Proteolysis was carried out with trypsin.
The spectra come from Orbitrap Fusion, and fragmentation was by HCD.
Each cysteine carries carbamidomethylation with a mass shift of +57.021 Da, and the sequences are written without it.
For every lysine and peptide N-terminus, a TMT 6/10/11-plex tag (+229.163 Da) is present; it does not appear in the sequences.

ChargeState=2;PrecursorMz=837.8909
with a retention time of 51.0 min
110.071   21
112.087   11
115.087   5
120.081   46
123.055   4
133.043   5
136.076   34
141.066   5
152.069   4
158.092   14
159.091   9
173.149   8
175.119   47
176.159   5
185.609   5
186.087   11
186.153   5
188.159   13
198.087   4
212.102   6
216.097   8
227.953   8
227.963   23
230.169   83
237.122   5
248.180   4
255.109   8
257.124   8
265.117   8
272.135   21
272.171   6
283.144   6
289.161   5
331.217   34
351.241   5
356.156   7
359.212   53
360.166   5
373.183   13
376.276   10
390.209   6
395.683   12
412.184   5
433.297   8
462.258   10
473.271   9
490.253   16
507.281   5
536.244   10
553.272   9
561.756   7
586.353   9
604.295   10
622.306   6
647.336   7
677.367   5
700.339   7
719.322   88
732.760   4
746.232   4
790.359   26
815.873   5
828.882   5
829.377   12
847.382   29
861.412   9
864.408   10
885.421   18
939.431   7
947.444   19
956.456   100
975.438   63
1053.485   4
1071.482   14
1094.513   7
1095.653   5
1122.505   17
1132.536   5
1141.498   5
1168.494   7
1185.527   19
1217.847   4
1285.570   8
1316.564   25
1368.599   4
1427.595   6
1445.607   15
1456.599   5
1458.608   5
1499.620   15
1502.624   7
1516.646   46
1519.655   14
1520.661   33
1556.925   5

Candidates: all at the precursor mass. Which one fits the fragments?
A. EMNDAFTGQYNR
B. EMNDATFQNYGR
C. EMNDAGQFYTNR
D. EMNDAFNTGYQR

Choose C, EMNDAGQFYTNR. Number of matched b and y ions: 13 for A, 12 for B, 20 for C and 12 for D.

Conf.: confident
Fragment assignments: {"R-17 immonium": 112.087, "F immonium": 120.081, "Y immonium": 136.076, "y1-17": 158.092, "y1": 175.119, "internal-GQ": 186.087, "internal-TN-18": 198.087, "internal-TN": 216.097, "whole tag": 230.169, "internal-YT-28": 237.122, "internal-AGQ": 257.124, "internal-YT": 265.117, "y2-17": 272.135, "y2": 289.161, "a1": 331.217, "b1": 359.212, "y3-17": 373.183, "y3": 390.209, "internal-FYT": 412.184, "a2": 462.258, "b2": 490.253, "y9^2": 536.244, "y4": 553.272, "b3": 604.295, "y5": 700.339, "b4": 719.322, "b5": 790.359, "parent-18^2": 828.882, "parent-17^2": 829.377, "b6": 847.382, "y7": 885.421, "y8-17": 939.431, "a7": 947.444, "y8": 956.456, "b7": 975.438, "y9": 1071.482, "a8": 1094.513, "b8": 1122.505, "y10-17": 1168.494, "y10": 1185.527, "b9": 1285.570, "y11": 1316.564, "b10-18": 1368.599}